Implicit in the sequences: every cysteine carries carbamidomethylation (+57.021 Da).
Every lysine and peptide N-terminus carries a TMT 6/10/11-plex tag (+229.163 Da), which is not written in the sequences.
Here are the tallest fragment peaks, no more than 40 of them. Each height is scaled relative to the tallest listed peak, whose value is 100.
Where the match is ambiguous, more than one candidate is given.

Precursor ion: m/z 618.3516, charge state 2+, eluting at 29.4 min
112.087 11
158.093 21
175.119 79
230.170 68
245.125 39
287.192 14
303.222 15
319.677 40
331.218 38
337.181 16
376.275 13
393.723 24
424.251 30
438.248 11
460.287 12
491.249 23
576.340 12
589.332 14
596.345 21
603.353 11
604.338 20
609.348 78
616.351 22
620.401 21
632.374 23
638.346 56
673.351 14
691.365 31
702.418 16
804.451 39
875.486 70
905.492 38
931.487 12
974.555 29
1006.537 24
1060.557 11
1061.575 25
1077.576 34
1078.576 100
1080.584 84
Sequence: TCISLAVSR
Assignment confidence: 0.99
Monoisotopic mass: 1234.6906 Da
Error: -1.6 ppm
Cleavages seen: 8 of 8
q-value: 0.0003
From protein: AP-2 complex subunit alpha-1 (Ap2a1, P17426)
Residues: 224-232
Taxon: Mus musculus
Neutral mass: 1234.689 Da
Residues the ladder does not order: none
Annotation: 175.12 y1; 609.35 p-H2O++; 875.49 b6; 230.17 intact tag; 804.45 b5; 245.13 y2-NH3; 331.22 b1; 905.49 y8; 691.37 b4; 974.56 b7; 491.25 b2; 632.37 y6; 158.09 y1-NH3; 604.34 b3; 303.22 a1; 673.35 b4-H2O; 576.34 a3; 112.09 imm. R-NH3

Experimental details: Material from Mus musculus was analysed. Conditions of this sample: material: brain; tmt mix: wobbler and wild type; fraction: 12. The proteins underwent trypsin digestion. MS instrument: Q Exactive.